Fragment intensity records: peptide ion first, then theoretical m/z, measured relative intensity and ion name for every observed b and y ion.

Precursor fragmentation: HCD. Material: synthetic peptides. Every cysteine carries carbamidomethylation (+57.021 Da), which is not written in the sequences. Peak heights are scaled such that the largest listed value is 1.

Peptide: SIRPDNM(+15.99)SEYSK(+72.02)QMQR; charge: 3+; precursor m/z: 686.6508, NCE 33
• 175.119 | 0.375 <y_1+>
• 201.123 | 0.083 <b_2+>
• 303.178 | 0.237 <y_2+>
• 342.177 | 0.048 <b_6++>
• 357.224 | 0.310 <b_3+>
• 381.700 | 0.027 <y_5++>
• 415.695 | 0.220 <b_7++>
• 425.216 | 0.032 <y_6++>
• 434.218 | 0.357 <y_3+>
• 459.211 | 0.050 <b_8++>
• 506.748 | 0.020 <y_7++>
• 523.732 | 0.039 <b_9++>
• 562.277 | 0.574 <y_4+>
• 569.304 | 0.213 <b_5+>
• 605.264 | 0.024 <b_10++>
• 683.347 | 0.447 <b_6+>
• 762.393 | 0.427 <y_5+>
• 830.383 | 0.176 <b_7+>
• 849.425 | 1.000 <y_6+>
• 917.415 | 0.111 <b_8+>
• 929.415 | 0.050 <y_14++>
• 1012.488 | 0.995 <y_7+>
• 1046.457 | 0.362 <b_9+>
• 1141.531 | 0.209 <y_8+>
• 1209.521 | 0.077 <b_10+>
• 1228.563 | 0.167 <y_9+>
• 1296.552 | 0.068 <b_11+>

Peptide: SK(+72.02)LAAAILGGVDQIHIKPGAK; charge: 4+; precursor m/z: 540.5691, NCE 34
• 147.113 | 0.074 <y_1+>
• 201.123 | 0.520 <b_3++>
• 218.150 | 0.052 <y_2+>
• 275.171 | 0.037 <y_3+>
• 288.155 | 0.090 <b_2+>
• 372.224 | 0.511 <y_4+>
• 401.239 | 0.072 <b_3+>
• 472.277 | 0.079 <b_4+>
• 496.306 | 0.025 <y_9++>
• 500.319 | 0.237 <y_5+>
• 543.314 | 0.161 <b_5+>
• 553.819 | 0.141 <y_10++>
• 603.354 | 0.071 <y_11++>
• 613.403 | 0.112 <y_6+>
• 614.351 | 0.435 <b_6+>
• 631.864 | 0.195 <y_12++>
• 660.375 | 1.000 <y_13++>
• 716.917 | 0.276 <y_14++>
• 727.435 | 0.207 <b_7+>
• 750.462 | 0.326 <y_7+>
• 863.546 | 0.090 <y_8+>
• 1106.632 | 0.072 <y_10+>

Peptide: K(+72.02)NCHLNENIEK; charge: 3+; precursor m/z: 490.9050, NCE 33
• 147.113 | 1.000 <y_1+>
• 276.155 | 0.140 <y_2+>
• 315.166 | 0.123 <b_2+>
• 389.239 | 0.037 <y_3+>
• 498.759 | 0.066 <y_8++>
• 503.282 | 0.104 <y_4+>
• 632.325 | 0.106 <y_5+>
• 746.368 | 0.240 <y_6+>
• 859.452 | 0.186 <y_7+>
• 996.511 | 0.058 <y_8+>

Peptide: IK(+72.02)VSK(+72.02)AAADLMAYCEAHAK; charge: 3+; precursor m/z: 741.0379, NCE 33
• 147.113 | 0.156 <y_1+>
• 218.150 | 0.232 <y_2+>
• 314.207 | 1.000 <b_2+>
• 350.716 | 0.294 <b_5++>
• 355.209 | 0.539 <y_3+>
• 386.234 | 0.518 <b_6++>
• 413.276 | 0.395 <b_3+>
• 421.753 | 0.584 <b_7++>
• 426.246 | 0.301 <y_4+>
• 457.271 | 0.229 <b_8++>
• 500.308 | 0.097 <b_4+>
• 514.785 | 0.152 <b_9++>
• 555.289 | 0.239 <y_5+>
• 571.327 | 0.110 <b_10++>
• 700.424 | 0.304 <b_5+>
• 771.461 | 0.586 <b_6+>
• 842.498 | 0.231 <b_7+>
• 913.535 | 0.091 <b_8+>
• 1028.562 | 0.633 <b_9+>
• 1141.646 | 0.074 <b_10+>

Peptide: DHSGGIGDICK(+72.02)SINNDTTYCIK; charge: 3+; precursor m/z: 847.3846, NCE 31
• 147.113 | 0.411 <y_1+>
• 253.093 | 0.231 <b_2+>
• 260.197 | 0.227 <y_2+>
• 340.125 | 0.058 <b_3+>
• 450.710 | 0.021 <y_7++>
• 454.168 | 0.182 <b_5+>
• 564.753 | 0.119 <y_9++>
• 567.252 | 0.532 <b_6+>
• 624.274 | 0.214 <b_7+>
• 664.811 | 0.026 <y_11++>
• 684.339 | 0.096 <y_5+>
• 739.301 | 1.000 <b_8+>
• 763.849 | 0.021 <b_14++>
• 852.385 | 0.555 <b_9+>
• 928.908 | 0.171 <b_17++>
• 1128.499 | 0.162 <y_9+>
• 1144.530 | 0.057 <y_20++>

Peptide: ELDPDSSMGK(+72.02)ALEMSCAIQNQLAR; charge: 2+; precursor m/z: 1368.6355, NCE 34
• 175.119 | 0.608 <y_1+>
• 243.134 | 0.060 <b_2+>
• 246.156 | 0.232 <y_2+>
• 358.161 | 0.083 <b_3+>
• 359.240 | 0.333 <y_3+>
• 487.299 | 0.300 <y_4+>
• 601.342 | 0.551 <y_5+>
• 657.273 | 0.113 <b_6+>
• 729.400 | 1.000 <y_6+>
• 744.305 | 0.162 <b_7+>
• 842.484 | 0.401 <y_7+>
• 875.345 | 0.156 <b_8+>
• 913.521 | 0.519 <y_8+>
• 1132.483 | 0.182 <b_10+>
• 1203.520 | 0.154 <b_11+>
• 1861.926 | 0.138 <y_16+>

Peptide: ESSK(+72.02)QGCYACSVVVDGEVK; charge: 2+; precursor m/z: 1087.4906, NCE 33
• 147.113 | 0.374 <y_1+>
• 246.181 | 0.442 <y_2+>
• 432.245 | 0.766 <y_4+>
• 547.272 | 0.964 <y_5+>
• 646.341 | 1.000 <y_6+>
• 745.409 | 0.750 <y_7+>
• 844.477 | 0.229 <y_8+>
• 931.509 | 0.460 <y_9+>
• 1083.441 | 0.256 <b_9+>

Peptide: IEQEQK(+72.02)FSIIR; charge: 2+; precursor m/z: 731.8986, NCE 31
• 175.119 | 0.707 <y_1+>
• 243.134 | 0.643 <b_2+>
• 288.203 | 0.562 <y_2+>
• 371.193 | 0.299 <b_3+>
• 401.287 | 0.186 <y_3+>
• 414.709 | 0.004 <b_6++>
• 418.255 | 0.034 <y_6++>
• 482.285 | 0.051 <y_7++>
• 488.319 | 0.771 <y_4+>
• 500.235 | 0.117 <b_4+>
• 610.835 | 0.108 <y_9++>
• 628.294 | 0.053 <b_5+>
• 635.388 | 1.000 <y_5+>
• 675.357 | 0.005 <y_10++>
• 828.410 | 0.054 <b_6+>
• 835.504 | 0.619 <y_6+>
• 963.562 | 0.601 <y_7+>
• 975.478 | 0.019 <b_7+>
• 1062.510 | 0.036 <b_8+>
• 1092.605 | 0.661 <y_8+>
• 1175.594 | 0.017 <b_9+>
• 1220.663 | 0.521 <y_9+>
• 1288.678 | 0.003 <b_10+>
• 1349.706 | 0.142 <y_10+>